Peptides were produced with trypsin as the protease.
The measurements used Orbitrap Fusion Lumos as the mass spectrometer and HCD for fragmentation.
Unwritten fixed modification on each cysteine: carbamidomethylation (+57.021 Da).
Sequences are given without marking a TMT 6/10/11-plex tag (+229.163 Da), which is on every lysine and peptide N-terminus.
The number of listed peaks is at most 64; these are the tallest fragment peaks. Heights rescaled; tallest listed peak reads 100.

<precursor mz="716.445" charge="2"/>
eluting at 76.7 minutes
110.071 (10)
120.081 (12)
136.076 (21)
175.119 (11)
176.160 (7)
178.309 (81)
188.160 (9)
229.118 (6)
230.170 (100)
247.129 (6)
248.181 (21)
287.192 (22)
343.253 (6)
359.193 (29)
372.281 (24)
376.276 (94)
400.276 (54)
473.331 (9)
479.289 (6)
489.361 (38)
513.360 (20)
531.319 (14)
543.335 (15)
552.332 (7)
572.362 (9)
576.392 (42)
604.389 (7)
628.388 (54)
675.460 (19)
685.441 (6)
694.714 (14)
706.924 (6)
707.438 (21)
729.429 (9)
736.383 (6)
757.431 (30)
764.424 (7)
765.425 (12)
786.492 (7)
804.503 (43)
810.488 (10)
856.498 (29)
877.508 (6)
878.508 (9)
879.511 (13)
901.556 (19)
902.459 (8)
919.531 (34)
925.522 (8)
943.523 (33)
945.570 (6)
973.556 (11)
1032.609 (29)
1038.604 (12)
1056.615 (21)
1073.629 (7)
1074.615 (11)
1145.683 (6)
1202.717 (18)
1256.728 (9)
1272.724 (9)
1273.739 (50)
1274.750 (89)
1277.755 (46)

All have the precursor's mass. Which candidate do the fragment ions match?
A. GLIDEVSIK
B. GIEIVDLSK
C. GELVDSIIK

A, which is GLIDEVSIK. b and y ions matched in the spectrum: 15 for A, 8 for B and 8 for C.

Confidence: 99%
Ions assigned: cleaved tag at 230.170, y1 at 376.276, b2 at 400.276, b4 at 628.388, y5 at 804.503, y3 at 576.392, y2 at 489.361, y6 at 919.531, b7 at 943.523, b5 at 757.431, b6 at 856.498, y7 at 1032.609, a2 at 372.281, b1 at 287.192, precursor-H2O²⁺ at 707.438, b8 at 1056.615, b3 at 513.360, y4 at 675.460, b8-H2O at 1038.604, b7-H2O at 925.522, y5-H2O at 786.492, ID internal at 229.118